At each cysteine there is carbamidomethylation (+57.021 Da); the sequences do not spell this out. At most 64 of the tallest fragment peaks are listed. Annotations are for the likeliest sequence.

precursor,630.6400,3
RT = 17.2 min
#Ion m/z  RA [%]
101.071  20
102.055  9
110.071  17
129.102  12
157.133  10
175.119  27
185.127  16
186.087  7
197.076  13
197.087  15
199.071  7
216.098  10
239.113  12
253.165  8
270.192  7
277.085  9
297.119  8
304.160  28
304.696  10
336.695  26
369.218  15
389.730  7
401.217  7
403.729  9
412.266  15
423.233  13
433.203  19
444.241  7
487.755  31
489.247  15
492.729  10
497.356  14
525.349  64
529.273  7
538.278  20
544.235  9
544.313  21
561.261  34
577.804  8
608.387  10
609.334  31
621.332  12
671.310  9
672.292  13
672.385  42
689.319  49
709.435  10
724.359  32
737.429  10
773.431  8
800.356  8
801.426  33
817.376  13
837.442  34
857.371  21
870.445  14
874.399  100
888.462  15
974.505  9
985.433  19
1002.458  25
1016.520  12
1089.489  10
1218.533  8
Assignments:
175.119,y1 +R
304.160,y2 +E
433.203,y3 +E
561.261,y4 +Q
689.319,y5 +Q
817.376,y6 +Q
874.399,y7 +G
1002.458,y8 +Q
1089.489,y9 +S
1218.533,y10 +E
270.192,b2 +LR
412.266,b4 +AA
525.349,b5 +L
672.385,b6 +M(ox)
336.695,b6^2+
801.426,b7 +E
401.217,b7^2+
888.462,b8 +S
1016.520,b9 +Q
544.235,y4-17
671.310,y5-18
672.292,y5-17
800.356,y6-17
857.371,y7-17
985.433,y8-17
492.729,y8-18^2+
253.165,b2-17
608.387,b6-64
737.429,b7-64
870.445,b8-18
497.356,a5
773.431,a7
157.133,int(AL-28)
185.127,int(AL)
186.087,int(QG)
216.098,int(SQ)
277.085,int(M(ox)E)
101.071,immonium Q
102.055,immonium E
Best candidate: LRAALM(ox)ESQGQQQEER, near certain, 99%
PTMs: oxidation on M6; Precursor error: -4.2 ppm; Bonds covered: 13 of 15; Residues whose order the peaks leave open: L1-R2

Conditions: The sample was prepared from Homo sapiens. The sample: strain: HEK293; material: cells; extract: total proteome; method: SILAC labelling; fraction: 03. The protein sample was treated with trypsin for digestion. Which fragmentation method? HCD.